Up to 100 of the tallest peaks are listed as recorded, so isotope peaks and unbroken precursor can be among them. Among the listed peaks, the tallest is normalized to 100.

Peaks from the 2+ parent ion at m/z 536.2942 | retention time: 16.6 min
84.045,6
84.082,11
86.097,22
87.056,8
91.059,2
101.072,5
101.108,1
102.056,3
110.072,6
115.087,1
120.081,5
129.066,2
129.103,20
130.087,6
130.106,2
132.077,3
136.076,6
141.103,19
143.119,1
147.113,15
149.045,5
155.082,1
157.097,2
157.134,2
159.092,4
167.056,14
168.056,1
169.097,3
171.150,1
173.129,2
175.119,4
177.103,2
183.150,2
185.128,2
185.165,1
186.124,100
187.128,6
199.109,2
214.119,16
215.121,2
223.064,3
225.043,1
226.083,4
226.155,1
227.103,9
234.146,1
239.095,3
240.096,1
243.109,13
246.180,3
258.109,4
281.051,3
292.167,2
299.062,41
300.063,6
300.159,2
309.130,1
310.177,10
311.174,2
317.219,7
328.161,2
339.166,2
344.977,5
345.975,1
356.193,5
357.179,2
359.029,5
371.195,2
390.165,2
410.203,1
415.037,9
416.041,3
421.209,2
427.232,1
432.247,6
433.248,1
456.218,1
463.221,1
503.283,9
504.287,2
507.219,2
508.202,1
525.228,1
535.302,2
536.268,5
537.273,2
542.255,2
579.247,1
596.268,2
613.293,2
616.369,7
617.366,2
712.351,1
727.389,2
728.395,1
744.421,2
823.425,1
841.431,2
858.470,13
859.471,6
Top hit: (+57.02)-GVNQLADAVK [70%]
Measured neutral mass: 1070.574 Da
Labelled peaks: 147.11 [y1], 246.18 [y2], 317.22 [y3], 432.25 [y4], 503.28 [y5], 616.37 [y6], 744.42 [y7], 858.47 [y8], 214.12 [b2], 328.16 [b3], 456.22 [b4], 129.10 [y1-H2O], 130.09 [y1-NH3], 87.06 [a1], 186.12 [a2], 157.13 [int LA-CO], 185.13 [int LA], 243.11 [int NQ], 258.11 [int ADA], 356.19 [int NQL], 357.18 [int ADAV], 371.20 [int LADA], 427.23 [int NQLA], 84.05 [Imm-Q-NH3], 84.08 [Imm-K-NH3], 86.10 [Imm-L/I], 101.07 [Imm-Q], 101.11 [Imm-K], 130.11 [y1-H2O iso1], 187.13 [a2 iso1], 215.12 [b2 iso1], 433.25 [y4 iso1], 504.29 [y5 iso1], 859.47 [y8 iso1]

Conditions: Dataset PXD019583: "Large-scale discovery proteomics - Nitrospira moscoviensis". Source organism: Nitrospira moscoviensis. Proteins were cut into peptides with trypsin. The measurements were made on Q Exactive.